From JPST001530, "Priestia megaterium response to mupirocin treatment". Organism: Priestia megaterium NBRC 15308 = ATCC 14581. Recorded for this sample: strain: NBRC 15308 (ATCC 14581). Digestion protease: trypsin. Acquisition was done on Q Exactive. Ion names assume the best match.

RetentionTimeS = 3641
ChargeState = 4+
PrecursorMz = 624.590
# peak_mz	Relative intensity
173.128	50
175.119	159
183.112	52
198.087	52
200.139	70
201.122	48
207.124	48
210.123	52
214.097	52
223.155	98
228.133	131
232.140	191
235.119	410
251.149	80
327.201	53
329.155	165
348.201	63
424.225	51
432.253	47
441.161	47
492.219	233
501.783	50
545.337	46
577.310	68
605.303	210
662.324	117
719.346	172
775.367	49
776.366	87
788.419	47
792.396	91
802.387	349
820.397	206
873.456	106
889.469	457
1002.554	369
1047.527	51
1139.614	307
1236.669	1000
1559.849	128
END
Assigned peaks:
ion	m/z
y1 +R	175.119
y3 +KE	432.253
y4 +I	545.337
y6 +NE	788.419
y7 +T	889.469
y8 +I	1002.554
y8^2	501.783
y9 +H	1139.614
y10 +P	1236.669
b3 +RGD	329.155
b4 +Y	492.219
b5 +L	605.303
b6 +G	662.324
b7 +G	719.346
b8 +T	820.397
b10 +VQ	1047.527
y13-17	1559.849
b8-18	802.387
a5	577.310
a8	792.396
int. TV-28	173.128
int. TV-18	183.112
int. VQ-28	200.139
int. TV	201.122
int. PH-28	207.124
int. HI-28	223.155
int. VQ	228.133
int. PH	235.119
int. HI	251.149
int. VQV	327.201
int. IPH	348.201
First choice: RGDYLGGTVQVIPHITNEIKER - confident, 99%
Modified residues: none | Organism: Priestia megaterium | Precursor neutral mass: 2494.331 Da | Residues the ladder does not order: R1-D3, V9-Q10, V11-I12, N17-E18, K20-E21